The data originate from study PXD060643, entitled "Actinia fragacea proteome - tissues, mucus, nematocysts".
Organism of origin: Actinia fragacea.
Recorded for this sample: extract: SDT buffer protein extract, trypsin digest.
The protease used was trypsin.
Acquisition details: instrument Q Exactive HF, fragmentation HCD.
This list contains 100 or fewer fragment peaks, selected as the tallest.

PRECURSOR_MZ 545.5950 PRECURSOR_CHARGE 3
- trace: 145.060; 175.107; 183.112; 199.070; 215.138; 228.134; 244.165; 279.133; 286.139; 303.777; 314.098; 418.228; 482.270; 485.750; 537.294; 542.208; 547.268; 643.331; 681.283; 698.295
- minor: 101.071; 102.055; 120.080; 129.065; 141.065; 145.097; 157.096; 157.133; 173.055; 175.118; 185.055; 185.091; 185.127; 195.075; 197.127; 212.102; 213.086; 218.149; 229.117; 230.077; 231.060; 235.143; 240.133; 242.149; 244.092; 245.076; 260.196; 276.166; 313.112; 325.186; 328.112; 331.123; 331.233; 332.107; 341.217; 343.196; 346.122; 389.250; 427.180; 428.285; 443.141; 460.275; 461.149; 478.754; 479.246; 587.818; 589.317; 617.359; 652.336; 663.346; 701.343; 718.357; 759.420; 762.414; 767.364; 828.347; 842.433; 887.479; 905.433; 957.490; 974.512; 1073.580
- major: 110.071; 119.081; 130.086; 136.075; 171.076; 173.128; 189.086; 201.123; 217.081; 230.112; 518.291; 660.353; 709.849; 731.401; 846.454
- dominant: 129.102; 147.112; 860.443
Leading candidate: TDDETVQKEEEAIK
Confidence in the match: 0.99
Mods: none
Monoisotopic mass: 1633.7683 Da
Explained intensity: 36%
Cleavages seen: 13 of 13
Source protein: Endoplasmin-like (LOC116304863, A0A6P8IX34)
Protein positions: 51-64
Order not shown by the fragments: none
Peaks accounted for:
101.071 imm. Q
102.055 imm. E
129.102 y1-H2O
130.086 y1-NH3
147.112 y1
189.086 a2
199.070 b2-H2O
217.081 b2
260.196 y2
314.098 b3-H2O
328.112 DET-H2O internal
331.233 y3
332.107 b3
346.122 DET internal
443.141 b4-H2O
460.275 y4
461.149 b4
478.754 y8-H2O^2+
479.246 y8-NH3^2+
537.294 y9^2+
587.818 y10^2+
589.317 y5
643.331 y11-H2O^2+
652.336 y11^2+
709.849 y12^2+
718.357 y6
767.364 y13^2+
846.454 y7
957.490 y8-NH3
974.512 y8
1073.580 y9